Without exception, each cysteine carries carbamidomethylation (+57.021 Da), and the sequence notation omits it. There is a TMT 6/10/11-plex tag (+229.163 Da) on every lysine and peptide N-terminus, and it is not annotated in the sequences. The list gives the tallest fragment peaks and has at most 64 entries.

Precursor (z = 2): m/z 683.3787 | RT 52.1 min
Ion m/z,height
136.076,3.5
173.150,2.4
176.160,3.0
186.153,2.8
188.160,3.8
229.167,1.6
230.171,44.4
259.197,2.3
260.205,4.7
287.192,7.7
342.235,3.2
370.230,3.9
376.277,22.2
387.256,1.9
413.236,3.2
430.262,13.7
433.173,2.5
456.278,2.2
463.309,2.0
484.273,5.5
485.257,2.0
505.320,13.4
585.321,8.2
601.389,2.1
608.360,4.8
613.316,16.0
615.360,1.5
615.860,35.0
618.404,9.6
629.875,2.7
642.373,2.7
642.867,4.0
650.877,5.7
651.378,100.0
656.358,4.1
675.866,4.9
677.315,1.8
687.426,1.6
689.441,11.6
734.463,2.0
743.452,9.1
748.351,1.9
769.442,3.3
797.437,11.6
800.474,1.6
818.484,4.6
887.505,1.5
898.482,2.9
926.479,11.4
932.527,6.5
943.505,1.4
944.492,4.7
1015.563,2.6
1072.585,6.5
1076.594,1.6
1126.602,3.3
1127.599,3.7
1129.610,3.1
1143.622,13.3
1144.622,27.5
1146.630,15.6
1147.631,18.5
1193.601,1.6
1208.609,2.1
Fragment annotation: 376.277 y1 +K | 505.320 y2 +E | 618.404 y3 +L | 689.441 y4 +A | 818.484 y5 +E | 932.527 y6 +N | 287.192 b1 +G | 677.315 b4 +M(+15.99)NE | 748.351 b5 +A | 800.474 y5-H2O | 1015.563 y7-CH4SO | 370.230 b2-CH4SO | 484.273 b3-CH4SO | 613.316 b4-CH4SO | 797.437 b6-CH4SO | 926.479 b7-CH4SO | 259.197 a1 | 651.378 p-CH4SO 2+ | 230.171 intact tag
Hits:
#1 GM(+15.99)NEALEK 0.99
Mods: oxidation on M2
Calculated mass: 1364.7375 Da
Error: +3.9 ppm
Intensity explained: 53%
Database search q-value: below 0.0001
Protein match: Neurofilament light polypeptide (Nefl, P08551)
Species: Mus musculus
Neutral mass: 1364.743 Da
Order not shown by the fragments: none

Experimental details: The biological source of the sample is Mus musculus. Sample conditions: material: spinal cord, Triton X-100 insoluble fraction; extract: 0.5% Triton X-100 insoluble fraction. Peptides were generated by digestion with trypsin. Measured on Orbitrap Fusion Lumos.